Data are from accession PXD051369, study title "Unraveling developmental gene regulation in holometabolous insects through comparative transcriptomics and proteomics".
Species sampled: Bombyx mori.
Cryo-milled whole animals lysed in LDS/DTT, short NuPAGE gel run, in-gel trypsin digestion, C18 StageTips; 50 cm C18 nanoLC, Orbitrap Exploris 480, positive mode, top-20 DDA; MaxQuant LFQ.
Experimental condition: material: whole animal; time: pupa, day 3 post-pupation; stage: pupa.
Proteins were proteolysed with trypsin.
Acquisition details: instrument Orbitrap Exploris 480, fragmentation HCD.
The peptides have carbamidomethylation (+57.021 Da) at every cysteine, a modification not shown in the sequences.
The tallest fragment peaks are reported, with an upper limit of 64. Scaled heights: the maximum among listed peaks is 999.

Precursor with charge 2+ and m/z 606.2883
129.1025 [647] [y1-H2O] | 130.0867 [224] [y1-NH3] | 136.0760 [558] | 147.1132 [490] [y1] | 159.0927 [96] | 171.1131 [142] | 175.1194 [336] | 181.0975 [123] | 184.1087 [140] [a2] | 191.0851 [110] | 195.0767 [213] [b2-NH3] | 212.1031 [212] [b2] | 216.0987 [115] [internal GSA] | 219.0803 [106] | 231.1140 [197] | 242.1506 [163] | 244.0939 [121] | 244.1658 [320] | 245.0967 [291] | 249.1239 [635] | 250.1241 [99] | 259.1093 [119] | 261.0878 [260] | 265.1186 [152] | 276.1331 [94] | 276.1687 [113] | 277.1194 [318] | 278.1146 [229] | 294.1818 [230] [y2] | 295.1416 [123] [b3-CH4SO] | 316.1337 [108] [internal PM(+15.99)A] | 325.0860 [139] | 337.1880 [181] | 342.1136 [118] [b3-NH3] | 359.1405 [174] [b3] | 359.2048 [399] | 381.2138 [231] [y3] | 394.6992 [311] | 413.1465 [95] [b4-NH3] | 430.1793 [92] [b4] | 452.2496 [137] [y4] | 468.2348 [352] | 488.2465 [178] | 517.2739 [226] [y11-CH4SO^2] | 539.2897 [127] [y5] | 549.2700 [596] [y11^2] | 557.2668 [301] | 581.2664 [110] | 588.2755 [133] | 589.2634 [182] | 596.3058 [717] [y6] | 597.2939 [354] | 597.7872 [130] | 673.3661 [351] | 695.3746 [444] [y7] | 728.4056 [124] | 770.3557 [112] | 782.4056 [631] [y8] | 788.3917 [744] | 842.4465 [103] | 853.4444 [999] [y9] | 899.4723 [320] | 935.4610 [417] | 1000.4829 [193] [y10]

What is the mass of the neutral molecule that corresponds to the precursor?
In daltons, 1210.562, from (m/z − 1.00728) × 2.

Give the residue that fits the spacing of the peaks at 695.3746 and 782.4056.
The observed gap, 87.0310, agrees with the residue mass of serine (S), 87.0320.

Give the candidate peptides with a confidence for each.
NPM(+15.99)ASVGSASFK
Reliability: high